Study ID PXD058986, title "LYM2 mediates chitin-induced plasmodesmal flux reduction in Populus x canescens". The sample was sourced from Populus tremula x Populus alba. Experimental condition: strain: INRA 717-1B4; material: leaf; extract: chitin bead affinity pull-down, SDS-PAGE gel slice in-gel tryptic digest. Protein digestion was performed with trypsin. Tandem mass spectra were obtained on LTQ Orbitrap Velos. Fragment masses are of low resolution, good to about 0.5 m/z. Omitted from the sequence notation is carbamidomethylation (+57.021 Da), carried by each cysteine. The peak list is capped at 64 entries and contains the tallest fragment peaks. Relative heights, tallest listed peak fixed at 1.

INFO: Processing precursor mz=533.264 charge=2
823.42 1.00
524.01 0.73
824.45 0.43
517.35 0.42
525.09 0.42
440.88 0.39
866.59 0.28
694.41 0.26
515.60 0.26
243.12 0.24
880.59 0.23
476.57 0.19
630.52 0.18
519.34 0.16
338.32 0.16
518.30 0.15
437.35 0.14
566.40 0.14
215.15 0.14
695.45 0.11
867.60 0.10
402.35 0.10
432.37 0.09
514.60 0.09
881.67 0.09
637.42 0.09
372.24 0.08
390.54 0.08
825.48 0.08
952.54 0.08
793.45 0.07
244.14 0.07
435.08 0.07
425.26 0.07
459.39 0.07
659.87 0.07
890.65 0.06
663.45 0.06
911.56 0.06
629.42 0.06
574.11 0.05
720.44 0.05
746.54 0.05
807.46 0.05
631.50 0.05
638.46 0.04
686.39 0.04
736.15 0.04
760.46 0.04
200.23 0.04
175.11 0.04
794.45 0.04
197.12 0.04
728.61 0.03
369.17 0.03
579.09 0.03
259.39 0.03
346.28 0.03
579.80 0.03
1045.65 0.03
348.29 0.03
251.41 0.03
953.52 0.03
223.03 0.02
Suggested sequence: LEEGAEVYR (confidence 99%)
Modifications: none | Molecular formula: C46H72N12O17 | Backbone bonds with an ion: 8 of 8 | Measured neutral mass: 1064.513 Da | Residues whose order the peaks leave open: none
Peak assignments: 175.11: y1 +R, 338.32: y2 +Y, 437.35: y3 +V, 566.40: y4 +E, 637.42: y5 +A, 694.41: y6 +G, 823.42: y7 +E, 952.54: y8 +E, 243.12: b2 +LE, 372.24: b3 +E, 629.42: b6 +GAE, 215.15: a2, 524.01: precursor-H2O(2+), 638.46: y5 isotope, 695.45: y6 isotope, 824.45: y7 isotope, 953.52: y8 isotope